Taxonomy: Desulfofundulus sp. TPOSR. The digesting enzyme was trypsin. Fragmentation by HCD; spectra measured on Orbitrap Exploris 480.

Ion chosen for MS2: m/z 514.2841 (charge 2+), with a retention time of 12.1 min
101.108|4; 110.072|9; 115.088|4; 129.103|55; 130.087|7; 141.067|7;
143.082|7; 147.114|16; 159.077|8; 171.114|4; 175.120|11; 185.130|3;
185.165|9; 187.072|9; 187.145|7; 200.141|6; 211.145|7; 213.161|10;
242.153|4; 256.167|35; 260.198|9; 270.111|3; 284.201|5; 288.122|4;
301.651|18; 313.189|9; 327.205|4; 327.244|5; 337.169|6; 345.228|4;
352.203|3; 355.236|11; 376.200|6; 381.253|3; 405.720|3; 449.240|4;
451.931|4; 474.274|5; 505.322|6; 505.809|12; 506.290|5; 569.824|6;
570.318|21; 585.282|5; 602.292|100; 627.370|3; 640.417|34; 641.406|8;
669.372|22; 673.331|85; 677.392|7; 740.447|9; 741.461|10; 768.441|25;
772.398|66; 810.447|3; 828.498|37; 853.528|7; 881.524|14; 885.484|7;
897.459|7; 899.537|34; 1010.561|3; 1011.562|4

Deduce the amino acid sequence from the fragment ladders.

Converting the precursor at m/z 514.2841 (2+) to neutral mass gives 1026.554 Da.

y ladder, read from the C-terminal end, beginning with water plus a proton (19.018):
y1 175.120: +156.102 = R
y3 376.200: +201.080 = a gap (could be N + S, in either order)
y5 602.292: +226.092 = a gap (could be E + P, in either order)
y6 673.331: +71.039 = A
y7 772.398: +99.067 = V
y8 885.484: +113.086 = L/I
Last y ion to MH+: 142.08 = a mass that would fit A + A

Start at 1.007 (a proton) and follow the b series from the N-terminus:
b2 143.082: +142.075 = a mass that would fit A + A
b3 256.167: +113.085 = L/I
b4 355.236: +99.069 = V

The steps fix {142.075}LVA{226.092}{201.080}R, where a mass stands for residues that they leave open. Mass does not tell L from I, so L stands for either.

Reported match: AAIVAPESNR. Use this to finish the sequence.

Gap 142.075 -> AA (142.074)
Gap 226.092 -> PE (226.095)
Gap 201.080 -> SN (201.075)
Peptide mass: 1026.546 Da (calculated).

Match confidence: confident, 99%
Assignments: 175.120 (y1); 376.200 (y3); 602.292 (y5); 301.651 (y5++); 673.331 (y6); 337.169 (y6++); 772.398 (y7); 885.484 (y8); 143.082 (b2); 256.167 (b3); 355.236 (b4); 505.322 (b6-H2O); 115.088 (a2); 171.114 (internal VA); 185.130 (internal AI); 185.165 (internal IV-CO); 213.161 (internal IV); 284.201 (internal AIV); 381.253 (internal IVAP)